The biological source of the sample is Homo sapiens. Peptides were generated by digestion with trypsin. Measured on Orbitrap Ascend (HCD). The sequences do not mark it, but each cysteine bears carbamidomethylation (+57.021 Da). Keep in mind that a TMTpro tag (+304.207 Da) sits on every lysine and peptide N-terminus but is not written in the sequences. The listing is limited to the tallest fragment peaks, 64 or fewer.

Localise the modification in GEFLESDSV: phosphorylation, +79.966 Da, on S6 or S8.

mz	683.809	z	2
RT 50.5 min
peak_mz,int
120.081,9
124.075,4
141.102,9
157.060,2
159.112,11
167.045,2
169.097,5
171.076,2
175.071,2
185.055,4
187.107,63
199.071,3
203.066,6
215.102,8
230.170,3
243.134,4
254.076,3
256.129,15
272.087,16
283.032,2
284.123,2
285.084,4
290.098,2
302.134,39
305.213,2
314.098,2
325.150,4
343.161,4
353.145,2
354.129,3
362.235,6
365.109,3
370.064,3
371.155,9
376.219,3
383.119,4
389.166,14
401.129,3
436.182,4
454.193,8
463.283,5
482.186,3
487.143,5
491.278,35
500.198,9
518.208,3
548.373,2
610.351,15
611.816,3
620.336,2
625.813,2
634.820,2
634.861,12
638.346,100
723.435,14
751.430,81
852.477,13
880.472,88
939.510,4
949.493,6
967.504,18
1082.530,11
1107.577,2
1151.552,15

Fits S8, not S6: y2 at 285.084, b6 at 967.504 and b7 at 1082.530. The modification is on S8: GEFLESDS(ph)V.

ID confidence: confident
Identified fragments:
- 120.081: immonium F
- 175.071: int(SD-CO)
- 185.055: int(SD-H2O)
- 187.107: y2-H3PO4
- 203.066: int(SD)
- 243.134: int(LE)
- 283.032: int(DS(ph))
- 285.084: y2
- 302.134: y3-H3PO4
- 305.213: cleaved tag
- 362.235: b1
- 370.064: int(SDS(ph))
- 389.166: y4-H3PO4
- 463.283: a2
- 487.143: y4
- 491.278: b2
- 518.208: y5-H3PO4
- 610.351: a3
- 620.336: b3-H2O
- 634.820: prec-H3PO4^2
- 638.346: b3
- 723.435: a4
- 751.430: b4
- 852.477: a5
- 880.472: b5
- 939.510: a6
- 949.493: b6-H2O
- 967.504: b6
- 1082.530: b7
- 1151.552: b8-H3PO4